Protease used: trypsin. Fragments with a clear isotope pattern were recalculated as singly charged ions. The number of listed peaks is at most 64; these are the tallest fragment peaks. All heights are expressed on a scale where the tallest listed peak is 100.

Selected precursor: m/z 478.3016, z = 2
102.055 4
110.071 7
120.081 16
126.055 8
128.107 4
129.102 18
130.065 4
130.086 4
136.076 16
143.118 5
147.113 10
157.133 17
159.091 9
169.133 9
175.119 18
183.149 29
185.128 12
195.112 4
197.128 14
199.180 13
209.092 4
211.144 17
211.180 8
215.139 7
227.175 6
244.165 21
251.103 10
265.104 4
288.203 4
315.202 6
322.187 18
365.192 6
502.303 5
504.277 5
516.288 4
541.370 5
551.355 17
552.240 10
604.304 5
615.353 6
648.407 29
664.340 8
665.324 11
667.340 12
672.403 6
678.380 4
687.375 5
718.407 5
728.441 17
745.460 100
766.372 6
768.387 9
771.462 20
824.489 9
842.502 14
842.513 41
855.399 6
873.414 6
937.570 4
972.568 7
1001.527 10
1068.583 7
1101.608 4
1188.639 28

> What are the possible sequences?
LPPPPPLPK
Posterior probability: 99%

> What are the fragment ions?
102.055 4 ?
110.071 7 ?
120.081 16 ?
126.055 8 ?
128.107 4 ?
129.102 18 y1-H2O
130.065 4 ?
130.086 4 y1-NH3
136.076 16 ?
143.118 5 ?
147.113 10 y1
157.133 17 ?
159.091 9 ?
169.133 9 ?
175.119 18 ?
183.149 29 a2
185.128 12 ?
195.112 4 ?
197.128 14 ?
199.180 13 ?
209.092 4 ?
211.144 17 b2
211.180 8 ?
215.139 7 ?
227.175 6 ?
244.165 21 y2
251.103 10 ?
265.104 4 ?
288.203 4 ?
315.202 6 ?
322.187 18 ?
365.192 6 ?
502.303 5 b5
504.277 5 ?
516.288 4 ?
541.370 5 ?
551.355 17 y5
552.240 10 ?
604.304 5 ?
615.353 6 ?
648.407 29 y6
664.340 8 ?
665.324 11 ?
667.340 12 ?
672.403 6 ?
678.380 4 ?
687.375 5 ?
718.407 5 ?
728.441 17 y7-NH3
745.460 100 y7
766.372 6 ?
768.387 9 ?
771.462 20 ?
824.489 9 ?
842.502 14 ?
842.513 41 y8
855.399 6 ?
873.414 6 ?
937.570 4 ?
972.568 7 ?
1001.527 10 ?
1068.583 7 ?
1101.608 4 ?
1188.639 28 ?

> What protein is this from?
cyclin-dependent kinase (LOC104221642, A0A1U7VT09, Nicotiana sylvestris), residues 225 to 233 (shared; other genes: 1).

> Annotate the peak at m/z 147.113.
m/z 147.113, ion y1, the last residue (K), charge 1+.